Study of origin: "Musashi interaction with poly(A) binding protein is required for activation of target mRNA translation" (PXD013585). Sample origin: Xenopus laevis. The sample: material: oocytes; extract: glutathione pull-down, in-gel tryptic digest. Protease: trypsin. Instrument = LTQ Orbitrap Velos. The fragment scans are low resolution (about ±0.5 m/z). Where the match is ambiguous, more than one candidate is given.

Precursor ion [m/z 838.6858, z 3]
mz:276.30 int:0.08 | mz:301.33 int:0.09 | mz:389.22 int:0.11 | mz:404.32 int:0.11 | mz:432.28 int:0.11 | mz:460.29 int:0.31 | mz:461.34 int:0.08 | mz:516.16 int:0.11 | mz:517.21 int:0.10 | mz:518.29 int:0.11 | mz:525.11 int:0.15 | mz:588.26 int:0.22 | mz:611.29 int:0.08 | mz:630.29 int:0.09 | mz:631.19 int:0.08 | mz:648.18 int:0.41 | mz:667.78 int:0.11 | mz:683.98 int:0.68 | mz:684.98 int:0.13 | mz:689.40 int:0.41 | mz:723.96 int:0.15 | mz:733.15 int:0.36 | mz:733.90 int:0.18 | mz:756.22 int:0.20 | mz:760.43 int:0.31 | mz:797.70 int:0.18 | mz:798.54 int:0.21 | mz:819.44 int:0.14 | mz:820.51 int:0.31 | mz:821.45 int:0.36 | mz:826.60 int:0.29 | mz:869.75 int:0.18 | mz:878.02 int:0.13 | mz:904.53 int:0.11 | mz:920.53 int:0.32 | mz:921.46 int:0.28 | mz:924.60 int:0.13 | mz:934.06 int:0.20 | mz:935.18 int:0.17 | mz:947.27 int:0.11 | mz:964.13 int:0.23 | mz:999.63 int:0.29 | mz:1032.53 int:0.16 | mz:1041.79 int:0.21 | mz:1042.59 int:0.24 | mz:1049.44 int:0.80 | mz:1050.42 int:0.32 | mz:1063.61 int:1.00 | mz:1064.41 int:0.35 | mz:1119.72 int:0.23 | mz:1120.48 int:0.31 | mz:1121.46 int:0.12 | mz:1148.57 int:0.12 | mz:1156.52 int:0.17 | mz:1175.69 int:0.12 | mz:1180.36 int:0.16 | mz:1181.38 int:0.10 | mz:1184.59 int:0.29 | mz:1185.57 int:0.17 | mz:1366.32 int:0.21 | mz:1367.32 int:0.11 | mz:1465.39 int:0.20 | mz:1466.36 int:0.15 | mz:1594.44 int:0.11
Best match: NADMSEEM[+15.9949]QQDAVEC[+57.0215]ATQALEK
Confidence: probable
Calculated mass: 2513.0356 Da
Cleavages seen: 12 of 21
Source protein: Dynein light chain (dynll1.S, Q6NTS8)
Location: 10-31
Taxon: Xenopus laevis
Order taken from the database: N1-M4, S5-E6, E7-Q10, D11-A12, L20-E21
Peaks accounted for:
y3	389.22
y4	460.29
y5	588.26
y6	689.40
y7	760.43
y8	920.53
y9	1049.44
y10	1148.57
y12²⁺	667.78
y16²⁺	934.06
y18²⁺	1041.79
b4	432.28
b10	1180.36
b12	1366.32
b12²⁺	683.98
b13	1465.39
b13²⁺	733.15
b14	1594.44
b14²⁺	797.70
b15²⁺	878.02
b17²⁺	964.13
b19²⁺	1063.61
b21²⁺	1184.59
b6-H2O	630.29
b16-H2O²⁺	904.53
b21-H2O²⁺	1175.69
b6 or b11²⁺	648.18
y4 13C	461.34
y9 13C	1050.42
b10 13C	1181.38
b12 13C	1367.32
b13 13C	1466.36